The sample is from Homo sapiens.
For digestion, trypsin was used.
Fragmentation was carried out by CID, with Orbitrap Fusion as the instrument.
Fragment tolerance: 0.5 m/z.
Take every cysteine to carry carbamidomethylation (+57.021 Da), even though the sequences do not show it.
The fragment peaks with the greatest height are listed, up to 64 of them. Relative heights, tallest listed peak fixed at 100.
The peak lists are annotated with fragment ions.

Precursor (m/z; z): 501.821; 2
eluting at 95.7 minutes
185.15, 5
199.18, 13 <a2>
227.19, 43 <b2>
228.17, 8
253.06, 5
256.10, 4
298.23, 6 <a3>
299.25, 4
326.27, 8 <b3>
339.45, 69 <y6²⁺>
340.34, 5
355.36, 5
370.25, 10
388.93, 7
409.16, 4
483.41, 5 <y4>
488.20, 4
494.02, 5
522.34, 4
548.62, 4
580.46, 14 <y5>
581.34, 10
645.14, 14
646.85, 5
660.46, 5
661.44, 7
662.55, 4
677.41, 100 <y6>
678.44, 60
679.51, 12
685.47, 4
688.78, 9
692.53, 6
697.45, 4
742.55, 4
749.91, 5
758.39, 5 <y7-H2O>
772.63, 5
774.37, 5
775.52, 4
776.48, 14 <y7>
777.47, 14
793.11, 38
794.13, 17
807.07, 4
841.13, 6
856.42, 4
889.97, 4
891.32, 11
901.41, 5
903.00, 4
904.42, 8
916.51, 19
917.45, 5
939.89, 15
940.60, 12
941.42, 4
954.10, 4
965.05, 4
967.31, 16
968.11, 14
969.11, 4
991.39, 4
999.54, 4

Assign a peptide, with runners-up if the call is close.
LLVPPTLLH (0.98)

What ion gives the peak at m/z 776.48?
The peak at m/z 776.48 is y7: the last 7 residues (VPPTLLH), charge 1+.

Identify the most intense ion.
m/z: 677.41 | Ion: y6 | Description: the last 6 residues (PPTLLH), charge 1+